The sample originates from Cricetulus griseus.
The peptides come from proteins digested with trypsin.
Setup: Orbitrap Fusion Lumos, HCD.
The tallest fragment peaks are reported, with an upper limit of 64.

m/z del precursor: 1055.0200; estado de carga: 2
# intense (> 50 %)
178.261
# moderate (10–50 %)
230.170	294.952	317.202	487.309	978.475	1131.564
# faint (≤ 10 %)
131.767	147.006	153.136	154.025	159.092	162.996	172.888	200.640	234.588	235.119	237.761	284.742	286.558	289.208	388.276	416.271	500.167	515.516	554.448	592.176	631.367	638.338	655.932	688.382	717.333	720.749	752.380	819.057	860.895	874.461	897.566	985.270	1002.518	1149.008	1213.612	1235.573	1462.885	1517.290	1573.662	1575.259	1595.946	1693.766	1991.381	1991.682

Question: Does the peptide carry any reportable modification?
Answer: Yes, namely a TMT 6/10/11-plex tag on the N-terminus.

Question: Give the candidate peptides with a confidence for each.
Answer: {"[TMT6plex]-SVASGGWQEPENPHTQR": 0.99}

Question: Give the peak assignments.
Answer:
- y8, 978.475
- cleaved tag, 230.170
- b9, 1131.564
- b3, 487.309
- b1, 317.202
- y15, 1693.766
- a1, 289.208
- b2, 416.271
- b6, 688.382
- y5, 638.338
- y10, 1235.573
- a2, 388.276
- b8, 1002.518
- b5, 631.367
- y6, 752.380
- b7, 874.461
- immonium W, 159.092

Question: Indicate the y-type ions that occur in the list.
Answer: y5, y6, y8, y10 and y15.

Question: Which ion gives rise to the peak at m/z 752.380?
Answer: At m/z 752.380 the ion is y6, which denotes the last 6 residues (NPHTQR), charge 1+.

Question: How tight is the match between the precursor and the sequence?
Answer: Calc. m/z 1055.0192, error +0.8 ppm.